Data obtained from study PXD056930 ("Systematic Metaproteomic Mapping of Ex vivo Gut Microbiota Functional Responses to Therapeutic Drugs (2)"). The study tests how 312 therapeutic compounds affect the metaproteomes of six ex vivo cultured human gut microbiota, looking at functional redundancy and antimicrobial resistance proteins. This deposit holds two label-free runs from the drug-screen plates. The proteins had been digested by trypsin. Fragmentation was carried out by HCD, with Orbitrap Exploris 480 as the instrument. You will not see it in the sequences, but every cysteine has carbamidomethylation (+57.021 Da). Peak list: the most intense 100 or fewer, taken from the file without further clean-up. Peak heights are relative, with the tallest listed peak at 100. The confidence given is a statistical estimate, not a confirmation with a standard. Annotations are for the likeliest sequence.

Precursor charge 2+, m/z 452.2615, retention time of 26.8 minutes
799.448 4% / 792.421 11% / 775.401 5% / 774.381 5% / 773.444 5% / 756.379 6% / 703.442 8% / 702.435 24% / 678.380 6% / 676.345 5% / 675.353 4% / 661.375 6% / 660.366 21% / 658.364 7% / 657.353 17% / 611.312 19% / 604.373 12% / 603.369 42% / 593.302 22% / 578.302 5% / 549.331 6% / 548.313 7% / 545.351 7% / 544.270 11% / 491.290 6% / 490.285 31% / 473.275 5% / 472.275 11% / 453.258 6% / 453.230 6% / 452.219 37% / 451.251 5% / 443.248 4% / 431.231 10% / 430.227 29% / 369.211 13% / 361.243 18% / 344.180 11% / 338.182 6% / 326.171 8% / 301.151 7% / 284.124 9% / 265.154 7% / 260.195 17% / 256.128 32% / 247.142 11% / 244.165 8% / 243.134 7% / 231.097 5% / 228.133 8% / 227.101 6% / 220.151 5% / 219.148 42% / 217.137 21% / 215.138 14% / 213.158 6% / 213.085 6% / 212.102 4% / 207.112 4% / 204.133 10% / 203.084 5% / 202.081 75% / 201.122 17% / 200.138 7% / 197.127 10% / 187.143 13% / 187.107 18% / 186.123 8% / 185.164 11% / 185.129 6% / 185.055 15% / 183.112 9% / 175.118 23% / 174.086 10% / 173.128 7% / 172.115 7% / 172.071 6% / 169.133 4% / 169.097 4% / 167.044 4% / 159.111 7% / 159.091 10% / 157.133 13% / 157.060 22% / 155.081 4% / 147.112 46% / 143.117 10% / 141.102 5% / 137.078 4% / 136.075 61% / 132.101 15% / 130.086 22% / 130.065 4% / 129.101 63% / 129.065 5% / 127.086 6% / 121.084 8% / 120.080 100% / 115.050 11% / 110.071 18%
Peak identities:
y1 +K: 147.112
y2 +L: 260.195
y3 +T: 361.243
y4 +E: 490.285
y5 +L: 603.369
y6 +V: 702.435
b2 +SN: 202.081
b3 +V: 301.151
y1-H2O: 129.101
y1-NH3: 130.086
y4-H2O: 472.275
y7-NH3: 799.448
b2-NH3: 185.055
b3-NH3: 284.124
a2: 174.086
prec-H2O 2+: 443.248
internal-LET-H2O: 326.171
internal-LET: 344.180
b2 isotope: 203.084
y4-H2O isotope: 473.275
y4 isotope: 491.290
y5 isotope: 604.373
y6 isotope: 703.442
Proposed sequence: SNVLETLK (near certain, 99%)
Elemental formula: C39H70N10O14; Matched intensity: 32%; Cleavages seen: 6 of 7; Stretches of unproven order: S1-N2